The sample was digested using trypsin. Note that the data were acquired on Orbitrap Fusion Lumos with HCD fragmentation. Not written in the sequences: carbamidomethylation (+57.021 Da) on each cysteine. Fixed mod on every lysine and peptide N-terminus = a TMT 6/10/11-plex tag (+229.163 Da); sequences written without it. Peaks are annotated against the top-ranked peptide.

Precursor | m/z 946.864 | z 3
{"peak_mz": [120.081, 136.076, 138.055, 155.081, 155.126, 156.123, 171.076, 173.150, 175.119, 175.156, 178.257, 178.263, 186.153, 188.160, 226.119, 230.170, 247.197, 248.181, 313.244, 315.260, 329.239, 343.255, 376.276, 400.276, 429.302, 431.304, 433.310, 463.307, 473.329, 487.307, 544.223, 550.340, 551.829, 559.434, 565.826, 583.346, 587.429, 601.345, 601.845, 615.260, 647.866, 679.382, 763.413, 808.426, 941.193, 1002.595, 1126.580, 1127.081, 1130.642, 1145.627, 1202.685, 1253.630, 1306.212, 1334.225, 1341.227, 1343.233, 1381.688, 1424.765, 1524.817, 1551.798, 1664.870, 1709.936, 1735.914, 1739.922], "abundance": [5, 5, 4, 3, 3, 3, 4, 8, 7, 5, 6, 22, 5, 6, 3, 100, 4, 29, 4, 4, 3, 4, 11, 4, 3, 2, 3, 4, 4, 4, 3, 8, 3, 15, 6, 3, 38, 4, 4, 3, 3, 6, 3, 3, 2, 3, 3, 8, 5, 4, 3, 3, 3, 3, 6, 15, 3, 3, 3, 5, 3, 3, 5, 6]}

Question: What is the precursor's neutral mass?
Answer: In daltons, 2837.570, from (m/z − 1.00728) × 3.

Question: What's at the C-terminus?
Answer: That is serine (S).

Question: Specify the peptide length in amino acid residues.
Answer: 16 residues long.

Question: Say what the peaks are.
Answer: y2 (463.307), y3 (550.340), y4 (679.382), y5 (808.426), y6^2 (583.346), y7^2 (647.866), y9 (1524.817), y15^2 (1126.580), b1 (587.429), b5 (1130.642), b5^2 (565.826), b6^2 (601.345), a1 (559.434), precursor-17^3 (941.193), PMWE internal (544.223), PMWEA internal (615.260), cleaved tag (230.170), b6^2 M+1 (601.845), y15^2 M+1 (1127.081)

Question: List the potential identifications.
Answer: KPMWEALTEEKEESKS (prob. 99%)

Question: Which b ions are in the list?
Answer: b1, b5 and b6.

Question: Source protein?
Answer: Small ribosomal subunit protein uS10m (Mrps10, G3HR54), residues 186 to 201.